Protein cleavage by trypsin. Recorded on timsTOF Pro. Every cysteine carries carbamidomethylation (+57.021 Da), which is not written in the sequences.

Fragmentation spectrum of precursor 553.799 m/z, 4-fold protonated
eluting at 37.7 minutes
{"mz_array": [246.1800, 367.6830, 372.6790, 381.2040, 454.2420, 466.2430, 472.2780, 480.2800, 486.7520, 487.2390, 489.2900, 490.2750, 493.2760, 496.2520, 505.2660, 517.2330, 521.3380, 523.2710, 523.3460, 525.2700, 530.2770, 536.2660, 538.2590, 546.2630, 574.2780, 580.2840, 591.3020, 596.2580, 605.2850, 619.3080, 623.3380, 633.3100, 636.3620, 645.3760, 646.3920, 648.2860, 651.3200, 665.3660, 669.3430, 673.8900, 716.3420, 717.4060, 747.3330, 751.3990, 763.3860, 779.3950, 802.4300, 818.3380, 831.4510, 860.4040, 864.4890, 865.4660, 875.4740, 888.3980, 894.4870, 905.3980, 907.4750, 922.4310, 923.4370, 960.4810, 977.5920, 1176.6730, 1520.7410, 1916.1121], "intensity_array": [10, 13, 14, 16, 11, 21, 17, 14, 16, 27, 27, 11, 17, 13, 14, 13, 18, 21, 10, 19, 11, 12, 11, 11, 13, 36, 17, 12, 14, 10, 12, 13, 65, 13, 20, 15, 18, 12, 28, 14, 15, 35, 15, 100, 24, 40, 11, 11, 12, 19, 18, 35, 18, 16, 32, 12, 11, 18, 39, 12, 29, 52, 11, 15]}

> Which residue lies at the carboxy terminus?
It is lysine (K).

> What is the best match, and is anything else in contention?
1. GGTIHNAQSGIAGALLDDKFVK [high, 99%]

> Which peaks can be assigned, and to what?
246.1800  y2
521.3380  y4
636.3620  y5
751.3990  y6
864.4890  y7
489.2900  y8^2
1176.6730  y11
645.3760  y12^2
673.8900  y13^2
717.4060  y14^2
466.2430  b5
580.2840  b6
651.3200  b7
779.3950  b8
923.4370  b10
367.6830  y6-NH3^2
480.2800  y8-H2O^2
665.3660  y13-NH3^2
865.4660  y17-NH3^2
633.3100  b7-H2O
574.2780  b13-NH3^2

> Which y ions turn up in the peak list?
y2, y4, y5, y6, y7, y8, y11, y12, y13 and y14.

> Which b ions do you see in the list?
b5, b6, b7, b8 and b10.

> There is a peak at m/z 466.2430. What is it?
The ion at m/z 466.2430 is b5, corresponding to the first 5 residues (GGTIH), charge 1+.

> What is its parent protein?
MORN repeat protein (Fjoh_0610, A5FMC4), residues 59 to 80.